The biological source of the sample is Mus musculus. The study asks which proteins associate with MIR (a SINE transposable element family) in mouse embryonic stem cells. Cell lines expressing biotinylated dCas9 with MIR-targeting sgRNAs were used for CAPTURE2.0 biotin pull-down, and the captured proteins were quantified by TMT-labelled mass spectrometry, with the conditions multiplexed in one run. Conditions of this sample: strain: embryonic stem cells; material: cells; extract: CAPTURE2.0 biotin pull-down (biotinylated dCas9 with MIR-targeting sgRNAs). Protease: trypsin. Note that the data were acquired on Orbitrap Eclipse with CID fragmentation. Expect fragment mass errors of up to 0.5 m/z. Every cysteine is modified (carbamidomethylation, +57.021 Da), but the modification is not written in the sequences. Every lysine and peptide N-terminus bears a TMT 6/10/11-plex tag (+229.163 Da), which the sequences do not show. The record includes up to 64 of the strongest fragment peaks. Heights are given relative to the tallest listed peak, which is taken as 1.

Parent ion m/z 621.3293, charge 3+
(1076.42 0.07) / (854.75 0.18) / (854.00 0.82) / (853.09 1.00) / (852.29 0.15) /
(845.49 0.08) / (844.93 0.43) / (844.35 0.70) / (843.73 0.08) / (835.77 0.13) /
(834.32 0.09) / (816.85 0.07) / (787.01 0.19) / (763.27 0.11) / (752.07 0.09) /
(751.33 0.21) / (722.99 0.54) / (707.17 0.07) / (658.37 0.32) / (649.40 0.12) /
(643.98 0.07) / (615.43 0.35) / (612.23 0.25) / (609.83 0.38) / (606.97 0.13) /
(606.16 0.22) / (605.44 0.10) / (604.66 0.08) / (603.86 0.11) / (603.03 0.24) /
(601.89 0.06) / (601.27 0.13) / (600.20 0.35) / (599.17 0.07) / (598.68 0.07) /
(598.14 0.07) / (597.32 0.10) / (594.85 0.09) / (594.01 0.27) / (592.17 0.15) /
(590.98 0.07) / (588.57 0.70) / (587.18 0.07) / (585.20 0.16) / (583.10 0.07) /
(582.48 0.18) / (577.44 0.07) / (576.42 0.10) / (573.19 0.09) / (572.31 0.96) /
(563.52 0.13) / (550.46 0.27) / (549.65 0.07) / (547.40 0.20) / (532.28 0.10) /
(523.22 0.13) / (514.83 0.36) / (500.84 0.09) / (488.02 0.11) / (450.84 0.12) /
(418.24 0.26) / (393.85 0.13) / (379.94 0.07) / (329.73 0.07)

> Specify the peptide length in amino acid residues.
14 residues.

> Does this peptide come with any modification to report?
None.

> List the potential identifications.
KAQGGQASEEGADR, probability 99%

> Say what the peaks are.
393.85 -> b_3++; 418.24 -> y_4; 450.84 -> b_5++; 514.83 -> b_6++; 547.40 -> y_5; 550.46 -> b_7++; 594.01 -> b_8++ or y_12-H2O++; 603.03 -> y_12++; 615.43 -> prec-H2O+++; 649.40 -> b_9-H2O++; 658.37 -> b_9++ or b_2; 722.99 -> b_10++; 763.27 -> y_7; 787.01 -> b_12++; 834.32 -> y_8; 843.73 -> b_4; 844.35 -> b_13++; 1076.42 -> y_11

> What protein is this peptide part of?
Cell growth-regulating nucleolar protein (Lyar, Q08288), residues 246 to 259.

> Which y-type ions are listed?
y4, y5, y7, y8, y11 and y12.

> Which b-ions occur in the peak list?
b3, b4, b5, b6, b7, b10, b12 and b13.